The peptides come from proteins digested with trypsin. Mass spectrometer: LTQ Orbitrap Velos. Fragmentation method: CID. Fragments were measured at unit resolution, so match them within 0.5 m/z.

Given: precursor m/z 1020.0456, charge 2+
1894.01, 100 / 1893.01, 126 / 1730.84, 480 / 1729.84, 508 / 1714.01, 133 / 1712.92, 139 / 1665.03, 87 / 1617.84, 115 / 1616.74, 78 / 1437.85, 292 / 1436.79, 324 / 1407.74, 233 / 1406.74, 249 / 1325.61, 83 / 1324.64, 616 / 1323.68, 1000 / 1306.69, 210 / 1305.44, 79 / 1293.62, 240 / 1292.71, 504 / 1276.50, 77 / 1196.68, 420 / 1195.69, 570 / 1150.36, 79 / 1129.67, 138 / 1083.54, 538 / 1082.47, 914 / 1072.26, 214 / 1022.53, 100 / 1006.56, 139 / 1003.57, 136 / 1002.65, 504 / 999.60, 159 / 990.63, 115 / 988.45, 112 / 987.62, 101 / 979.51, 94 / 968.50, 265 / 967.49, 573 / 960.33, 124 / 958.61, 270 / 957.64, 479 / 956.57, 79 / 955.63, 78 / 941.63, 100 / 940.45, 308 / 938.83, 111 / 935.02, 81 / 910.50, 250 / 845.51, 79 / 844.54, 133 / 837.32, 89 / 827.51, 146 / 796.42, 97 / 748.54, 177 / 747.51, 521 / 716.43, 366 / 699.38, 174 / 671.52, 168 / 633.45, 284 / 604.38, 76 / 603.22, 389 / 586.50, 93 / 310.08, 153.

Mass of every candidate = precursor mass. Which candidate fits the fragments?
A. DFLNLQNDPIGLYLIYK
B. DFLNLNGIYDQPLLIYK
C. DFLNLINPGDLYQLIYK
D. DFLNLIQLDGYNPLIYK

D, sequence DFLNLIQLDGYNPLIYK. How many b and y ions match? 9 for A, 8 for B, 10 for C and 20 for D.

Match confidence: 0.99
Labelled peaks:
* 310.08 = y2
* 603.22 = b5
* 604.38 = b5 M+1
* 633.45 = y5
* 699.38 = b6-NH3
* 716.43 = b6
* 747.51 = y6
* 748.54 = y6 M+1
* 827.51 = b7-NH3
* 844.54 = b7
* 845.51 = b7 M+1
* 910.50 = y7
* 957.64 = b8
* 958.61 = b8 M+1
* 967.49 = y8
* 968.50 = y8 M+1
* 1082.47 = y9
* 1083.54 = y9 M+1
* 1129.67 = b10
* 1195.69 = y10
* 1196.68 = y10 M+1
* 1292.71 = b11
* 1293.62 = b11 M+1
* 1306.69 = y11-NH3
* 1323.68 = y11
* 1324.64 = y11 M+1
* 1406.74 = b12
* 1407.74 = b12 M+1
* 1436.79 = y12
* 1437.85 = y12 M+1
* 1616.74 = b14
* 1712.92 = b15-NH3
* 1714.01 = b15-NH3 M+1
* 1729.84 = b15
* 1730.84 = b15 M+1
* 1893.01 = b16
* 1894.01 = b16 M+1